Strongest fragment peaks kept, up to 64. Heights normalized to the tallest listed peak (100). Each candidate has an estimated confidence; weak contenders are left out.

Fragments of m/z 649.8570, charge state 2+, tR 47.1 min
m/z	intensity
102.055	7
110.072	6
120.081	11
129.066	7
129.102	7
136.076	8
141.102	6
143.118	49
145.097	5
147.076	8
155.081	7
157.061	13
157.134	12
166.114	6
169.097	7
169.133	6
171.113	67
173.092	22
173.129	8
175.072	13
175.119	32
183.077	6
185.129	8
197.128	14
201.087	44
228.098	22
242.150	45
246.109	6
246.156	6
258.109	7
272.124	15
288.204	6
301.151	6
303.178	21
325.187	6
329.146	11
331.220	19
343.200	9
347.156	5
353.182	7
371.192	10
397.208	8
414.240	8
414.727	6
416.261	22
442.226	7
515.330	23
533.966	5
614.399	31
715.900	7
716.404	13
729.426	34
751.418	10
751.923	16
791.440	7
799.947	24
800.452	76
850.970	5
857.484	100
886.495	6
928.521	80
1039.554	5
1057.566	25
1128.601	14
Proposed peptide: GLAEAGADVVLGAR
ID confidence: near certain
Other contenders: n/a
Modifications: none
Theoretical neutral mass: 1297.6990 Da
Precursor error: +0.3 ppm
Intensity explained: 66%
Bonds covered: 11 of 13
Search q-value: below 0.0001
Protein match: Dehydrogenase (FRAAL0762, Q0RSM7)
Taxon: Frankia alni
Stretches of unproven order: G1-L2, G6-A7
Ions assigned: immonium E 102.06, int AG 129.07, a2 143.12, int LA-28 157.13, b2 171.11, int AE-28 173.09, y1 175.12, int AE-18 183.08, int LA 185.13, int AE 201.09, b3 242.15, y2 246.16, int EAG 258.11, int AEA 272.12, y3 303.18, int AEAG 329.15, a4 343.20, b4-18 353.18, b4 371.19, y4 416.26, b5 442.23, y5 515.33, y6 614.40, y7 729.43, y9 857.48, y10 928.52, y11-18 1039.55, y11 1057.57, y12 1128.60

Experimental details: Taxon: Frankia alni ACN14a. The sample: strain: ACN14a. Enzymatic digestion was performed using trypsin. Instrument of acquisition: Q Exactive.